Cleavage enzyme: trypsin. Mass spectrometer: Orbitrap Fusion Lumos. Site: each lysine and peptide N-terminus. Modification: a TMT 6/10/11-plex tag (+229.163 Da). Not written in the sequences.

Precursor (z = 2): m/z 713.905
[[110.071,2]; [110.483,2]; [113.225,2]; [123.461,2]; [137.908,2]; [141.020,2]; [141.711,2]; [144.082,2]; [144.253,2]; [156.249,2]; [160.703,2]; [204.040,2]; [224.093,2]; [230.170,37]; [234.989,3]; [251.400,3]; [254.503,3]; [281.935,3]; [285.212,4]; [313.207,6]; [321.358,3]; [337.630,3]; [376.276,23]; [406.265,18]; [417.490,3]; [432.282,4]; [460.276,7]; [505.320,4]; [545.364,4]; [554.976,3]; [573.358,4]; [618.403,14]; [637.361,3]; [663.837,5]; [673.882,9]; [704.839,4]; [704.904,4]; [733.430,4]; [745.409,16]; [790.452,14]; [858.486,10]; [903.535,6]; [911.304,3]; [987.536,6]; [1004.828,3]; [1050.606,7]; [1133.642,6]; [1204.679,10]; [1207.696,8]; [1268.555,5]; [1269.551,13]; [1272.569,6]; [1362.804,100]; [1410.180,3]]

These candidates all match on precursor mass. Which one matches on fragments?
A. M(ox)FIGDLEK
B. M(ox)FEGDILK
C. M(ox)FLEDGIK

Candidate A. Compare the matched b and y ions: 8 for A, 3 for B and 5 for C.

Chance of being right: 99%
Peaks accounted for: 376.276 (y1), 505.320 (y2), 618.403 (y3), 733.430 (y4), 790.452 (y5), 903.535 (y6), 1050.606 (y7), 637.361 (b3), 460.276 (b2-CH4SO), 573.358 (b3-CH4SO), 745.409 (b5-CH4SO), 987.536 (b7-CH4SO), 704.904 (parent-H2O++), 230.170 (whole tag)